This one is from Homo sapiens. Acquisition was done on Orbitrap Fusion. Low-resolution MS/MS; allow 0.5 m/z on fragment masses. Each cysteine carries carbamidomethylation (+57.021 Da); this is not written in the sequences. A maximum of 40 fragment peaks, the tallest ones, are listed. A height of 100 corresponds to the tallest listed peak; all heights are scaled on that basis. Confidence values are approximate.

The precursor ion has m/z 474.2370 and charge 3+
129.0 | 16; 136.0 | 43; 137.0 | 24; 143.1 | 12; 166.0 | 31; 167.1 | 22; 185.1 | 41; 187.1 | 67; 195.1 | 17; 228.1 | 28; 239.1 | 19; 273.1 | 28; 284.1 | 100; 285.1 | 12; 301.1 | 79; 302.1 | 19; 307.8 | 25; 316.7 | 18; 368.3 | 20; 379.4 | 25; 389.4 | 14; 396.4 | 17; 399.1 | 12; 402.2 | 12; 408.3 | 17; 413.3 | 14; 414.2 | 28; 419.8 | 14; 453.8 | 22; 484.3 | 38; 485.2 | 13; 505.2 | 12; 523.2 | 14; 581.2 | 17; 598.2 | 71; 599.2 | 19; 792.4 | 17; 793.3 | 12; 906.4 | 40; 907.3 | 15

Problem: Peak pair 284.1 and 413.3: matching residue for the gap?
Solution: The gap amounts to 129.2; the matching residue is glutamate (E) at residue mass 129.0.

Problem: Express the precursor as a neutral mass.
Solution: 1419.689 Da [(m/z − 1.00728) × 3].

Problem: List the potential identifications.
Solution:
* YHTINGHNAEVR[Label:13C(6)15N(4)]: near certain

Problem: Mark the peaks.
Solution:
- immonium Y, 136.0
- y1, 185.1
- a2, 273.1
- y2, 284.1
- b2, 301.1
- y6++, 368.3
- b3, 402.2
- y3, 413.3
- y8++, 453.8
- y4, 484.3
- y4 isotope, 485.2
- b9++, 505.2
- y5, 598.2
- y5 isotope, 599.2
- y7, 792.4
- y8, 906.4
- y8 isotope, 907.3

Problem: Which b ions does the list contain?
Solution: b2, b3 and b9.

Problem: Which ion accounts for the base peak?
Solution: The peak at m/z 284.1 is the ion y2, which here means the last 2 residues (VR), charge 1+.

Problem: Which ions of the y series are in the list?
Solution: y1, y2, y3, y4, y5, y6, y7 and y8.

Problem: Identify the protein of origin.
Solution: Heterogeneous nuclear ribonucleoproteins A2/B1 (HNRNPA2B1, P22626), residues 174 to 185.